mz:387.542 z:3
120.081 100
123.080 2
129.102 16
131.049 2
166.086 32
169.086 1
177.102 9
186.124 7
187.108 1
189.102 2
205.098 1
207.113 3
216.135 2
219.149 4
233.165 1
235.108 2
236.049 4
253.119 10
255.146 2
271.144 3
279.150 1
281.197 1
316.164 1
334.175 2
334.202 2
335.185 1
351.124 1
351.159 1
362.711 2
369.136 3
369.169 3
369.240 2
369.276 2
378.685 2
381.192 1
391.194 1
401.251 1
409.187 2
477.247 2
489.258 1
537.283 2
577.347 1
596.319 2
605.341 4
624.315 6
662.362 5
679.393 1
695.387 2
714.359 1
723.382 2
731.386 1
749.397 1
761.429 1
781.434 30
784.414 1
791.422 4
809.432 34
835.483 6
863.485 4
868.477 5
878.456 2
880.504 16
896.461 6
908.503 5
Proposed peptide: GKSKGFGFVSF
Confidence: near certain, 99%
Mods: none
Chemical formula: C56H81N13O14
Calculated mass: 1159.6026 Da
Intensity explained: 71%
Order not shown by the fragments: G1-K2, S3-K4, G5-F6
Annotated peaks:
- 166.086: y1
- 253.119: y2
- 186.124: b2
- 401.251: b4
- 605.341: b6
- 662.362: b7
- 809.432: b8
- 908.503: b9
- 235.108: y2-H2O
- 334.175: y3-H2O
- 255.146: b3-H2O
- 791.422: b8-H2O
- 577.347: a6
- 781.434: a8
- 880.504: a9
- 177.102: internal GF-CO
- 187.108: internal VS
- 205.098: internal GF
- 216.135: internal KS
- 409.187: internal GFGF
- 120.081: imm. F

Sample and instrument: The biological source of the sample is Homo sapiens. Experimental condition: material: primary tumor tissue (colon); clinical group: colorectal adenocarcinoma; extract: HLA class I peptides (W6/32 immunoprecipitation). Enzyme field: none; sample not digested. The data come from Orbitrap Ascend.